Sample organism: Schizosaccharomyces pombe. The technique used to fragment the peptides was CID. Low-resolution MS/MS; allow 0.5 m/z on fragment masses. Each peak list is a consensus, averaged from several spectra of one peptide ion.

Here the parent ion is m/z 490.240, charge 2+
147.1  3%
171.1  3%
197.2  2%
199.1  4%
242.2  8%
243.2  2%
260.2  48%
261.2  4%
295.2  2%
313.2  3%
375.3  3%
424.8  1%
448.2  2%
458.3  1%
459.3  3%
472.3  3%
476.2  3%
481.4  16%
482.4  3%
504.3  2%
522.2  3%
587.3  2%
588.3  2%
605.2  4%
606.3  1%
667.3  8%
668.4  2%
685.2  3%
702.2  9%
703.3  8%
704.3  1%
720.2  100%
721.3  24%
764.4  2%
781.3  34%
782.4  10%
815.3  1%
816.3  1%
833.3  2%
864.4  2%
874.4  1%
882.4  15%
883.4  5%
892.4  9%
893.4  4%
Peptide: PTNYEDIK [99%]
Mods: none
Calculated mass: 978.4658 Da
Explained intensity: 85%
Bond coverage: 7 of 7
Order not fixed by the main ion series: none
Fragment ions: {"147.1": "y1", "260.2": "y2", "375.3": "y3", "504.3": "y4", "667.3": "y5", "781.3": "y6", "882.4": "y7", "199.1": "b2", "313.2": "b3", "476.2": "b4", "605.2": "b5", "720.2": "b6", "242.2": "y2-H2O", "864.4": "y7-H2O", "295.2": "b3-H2O", "459.3": "b4-NH3", "702.2": "b6-H2O", "815.3": "b7-H2O", "171.1": "a2", "481.4": "precursor-H2O²⁺", "606.3": "b5 13C", "668.4": "y5 13C", "721.3": "b6 13C", "782.4": "y6 13C", "883.4": "y7 13C"}